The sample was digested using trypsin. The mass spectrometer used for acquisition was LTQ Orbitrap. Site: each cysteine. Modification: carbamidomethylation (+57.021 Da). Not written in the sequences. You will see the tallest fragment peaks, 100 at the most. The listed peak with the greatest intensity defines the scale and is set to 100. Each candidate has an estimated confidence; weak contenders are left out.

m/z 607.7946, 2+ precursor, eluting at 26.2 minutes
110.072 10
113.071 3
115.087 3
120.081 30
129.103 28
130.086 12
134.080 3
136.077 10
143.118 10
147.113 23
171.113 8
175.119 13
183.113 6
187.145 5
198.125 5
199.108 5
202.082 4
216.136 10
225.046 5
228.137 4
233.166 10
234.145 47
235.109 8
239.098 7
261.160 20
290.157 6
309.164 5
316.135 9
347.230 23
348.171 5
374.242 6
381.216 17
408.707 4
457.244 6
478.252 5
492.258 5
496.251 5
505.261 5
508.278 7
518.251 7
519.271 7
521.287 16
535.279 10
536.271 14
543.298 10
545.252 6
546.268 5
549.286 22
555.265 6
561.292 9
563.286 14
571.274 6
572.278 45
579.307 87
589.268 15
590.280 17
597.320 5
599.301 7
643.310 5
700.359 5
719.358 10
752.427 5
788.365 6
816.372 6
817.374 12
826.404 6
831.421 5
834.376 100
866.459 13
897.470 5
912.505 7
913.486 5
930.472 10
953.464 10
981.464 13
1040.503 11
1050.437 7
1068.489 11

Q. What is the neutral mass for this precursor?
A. Neutral mass: 1213.575 Da; formula: (m/z − 1.00728) × 2.

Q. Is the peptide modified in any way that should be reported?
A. No, none to report.

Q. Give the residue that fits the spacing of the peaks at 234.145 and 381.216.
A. Here the gap is 147.071, a match for phenylalanine (F) with its residue mass of 147.068.

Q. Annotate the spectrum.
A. 120.08 imm. F, 129.10 y_1-H2O, 130.09 y_1-NH3, 147.11 y_1, 216.14 y_2-H2O, 234.15 y_2, 381.22 y_3, 457.24 b_5, 572.28 b_6, 643.31 y_5, 719.36 b_7, 816.37 b_8-H2O, 834.38 b_8, 1068.49 b_10

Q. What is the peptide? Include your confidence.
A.
  RATGADFDFSK [very high]